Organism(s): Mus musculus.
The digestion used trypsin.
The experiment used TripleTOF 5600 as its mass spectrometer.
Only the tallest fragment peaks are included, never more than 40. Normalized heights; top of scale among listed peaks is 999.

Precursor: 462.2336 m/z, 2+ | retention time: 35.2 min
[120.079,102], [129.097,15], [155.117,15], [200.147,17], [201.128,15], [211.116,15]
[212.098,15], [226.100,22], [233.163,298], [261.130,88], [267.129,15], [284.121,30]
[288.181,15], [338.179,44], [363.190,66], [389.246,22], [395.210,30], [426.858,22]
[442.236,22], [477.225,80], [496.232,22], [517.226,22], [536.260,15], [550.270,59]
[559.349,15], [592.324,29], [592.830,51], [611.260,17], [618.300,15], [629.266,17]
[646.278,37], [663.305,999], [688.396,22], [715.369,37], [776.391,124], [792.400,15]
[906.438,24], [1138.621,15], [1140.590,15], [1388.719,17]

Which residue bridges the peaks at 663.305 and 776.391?
Difference 113.086, in line with leucine or isoleucine (L/I) (residue mass 113.084).

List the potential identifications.
FIWNSEK - 95%

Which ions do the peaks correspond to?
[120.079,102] immonium F, [129.097,15] ?, [155.117,15] ?, [200.147,17] ?, [201.128,15] ?, [211.116,15] ?
[212.098,15] ?, [226.100,22] ?, [233.163,298] a2, [261.130,88] ?, [267.129,15] ?, [284.121,30] ?
[288.181,15] ?, [338.179,44] ?, [363.190,66] y3, [389.246,22] ?, [395.210,30] ?, [426.858,22] ?
[442.236,22] ?, [477.225,80] y4, [496.232,22] ?, [517.226,22] ?, [536.260,15] ?, [550.270,59] ?
[559.349,15] ?, [592.324,29] ?, [592.830,51] ?, [611.260,17] ?, [618.300,15] ?, [629.266,17] ?
[646.278,37] y5-NH3, [663.305,999] y5, [688.396,22] ?, [715.369,37] ?, [776.391,124] y6, [792.400,15] ?
[906.438,24] ?, [1138.621,15] ?, [1140.590,15] ?, [1388.719,17] ?

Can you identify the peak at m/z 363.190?
Identity of m/z 363.190: y3 - the last 3 residues (SEK), charge 1+.